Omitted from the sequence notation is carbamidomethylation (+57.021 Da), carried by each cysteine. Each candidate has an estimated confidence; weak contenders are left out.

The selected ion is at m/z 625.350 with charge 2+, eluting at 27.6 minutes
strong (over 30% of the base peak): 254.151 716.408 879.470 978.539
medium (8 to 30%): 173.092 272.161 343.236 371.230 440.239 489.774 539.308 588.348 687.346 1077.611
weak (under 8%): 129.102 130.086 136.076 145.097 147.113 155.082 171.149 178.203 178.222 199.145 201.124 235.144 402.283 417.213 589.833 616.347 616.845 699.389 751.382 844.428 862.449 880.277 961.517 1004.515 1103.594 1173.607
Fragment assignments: 129.102 = y(1)-H2O, 130.086 = y(1)-NH3, 136.076 = immonium Y, 145.097 = a(2), 147.113 = y(1), 155.082 = b(2)-H2O, 171.149 = VV-CO internal, 173.092 = b(2), 199.145 = VV internal, 201.124 = TV internal, 254.151 = b(3)-H2O, 272.161 = b(3), 343.236 = a(4), 371.230 = b(4), 402.283 = y(3), 440.239 = y(7)++, 489.774 = y(8)++, 539.308 = y(9)++, 588.348 = y(5), 589.833 = y(10)++, 616.347 = p-H2O++, 616.845 = p-H2O++ 13C, 716.408 = y(6), 862.449 = y(7)-NH3, 879.470 = y(7), 961.517 = y(8)-NH3, 978.539 = y(8), 1004.515 = b(9), 1077.611 = y(9), 1103.594 = b(10)
Sequence: ATVVYQGERVK
Certainty: 99%
PTMs: none
Monoisotopic mass: 1248.6826 Da
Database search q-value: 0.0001
Precursor neutral mass: 1248.685 Da
Order taken from the database: G7-E8

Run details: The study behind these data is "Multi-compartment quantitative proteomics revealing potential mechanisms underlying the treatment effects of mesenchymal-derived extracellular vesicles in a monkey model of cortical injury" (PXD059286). The material is from Macaca mulatta. Sample conditions: material: depleted plasma; health: cortical injury of primary motor cortex; time: 14 days after injury (before second infusion). Proteolysis: trypsin. Acquisition details: instrument Orbitrap Fusion Lumos, fragmentation HCD.